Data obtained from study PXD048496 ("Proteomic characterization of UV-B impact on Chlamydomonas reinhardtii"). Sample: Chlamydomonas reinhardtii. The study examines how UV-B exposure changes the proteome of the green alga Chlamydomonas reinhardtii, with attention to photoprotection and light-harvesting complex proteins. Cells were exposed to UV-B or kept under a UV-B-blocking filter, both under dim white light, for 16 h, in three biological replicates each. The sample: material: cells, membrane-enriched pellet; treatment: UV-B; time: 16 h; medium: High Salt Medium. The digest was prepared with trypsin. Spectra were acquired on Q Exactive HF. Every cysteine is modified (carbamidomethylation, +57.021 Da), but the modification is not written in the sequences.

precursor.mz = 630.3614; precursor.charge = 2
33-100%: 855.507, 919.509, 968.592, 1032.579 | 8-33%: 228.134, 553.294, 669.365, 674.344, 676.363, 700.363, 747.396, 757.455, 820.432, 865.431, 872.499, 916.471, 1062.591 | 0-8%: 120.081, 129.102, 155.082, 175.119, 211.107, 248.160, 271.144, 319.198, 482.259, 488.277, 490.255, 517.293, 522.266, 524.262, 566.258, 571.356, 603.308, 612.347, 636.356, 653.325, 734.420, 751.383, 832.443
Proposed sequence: VQIGQVLM[Oxidation]SIR (very high)
Modifications: oxidation on M8
Theoretical neutral mass: 1258.7067 Da
Precursor error: +1.2 ppm
Intensity explained: 60%
Bonds covered: 5 of 10
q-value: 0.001
From protein: Uncharacterized protein (CHLRE_09g388200v5, A8IZK3)
Neutral mass: 1258.708 Da
Order not fixed by the main ion series: V1-Q2, G4-Q5, V6-L7, M8-I10
Fragment annotation: y1 = 175.119, b2-NH3 = 211.107, b2 = 228.134, y4 = 522.266, y5-CH4SO = 571.356, y6 = 734.420, y8-CH4SO = 855.507, y8 = 919.509, y9-CH4SO = 968.592, y9 = 1032.579
Probable co-eluting peptide: GPLQNLSDHLANPGTNNAFAYATK/4 at m/z 629.32, with b2 = 155.082, y2 = 248.160, y3 = 319.198, y4 = 482.259, y5 = 553.294, y6 = 700.363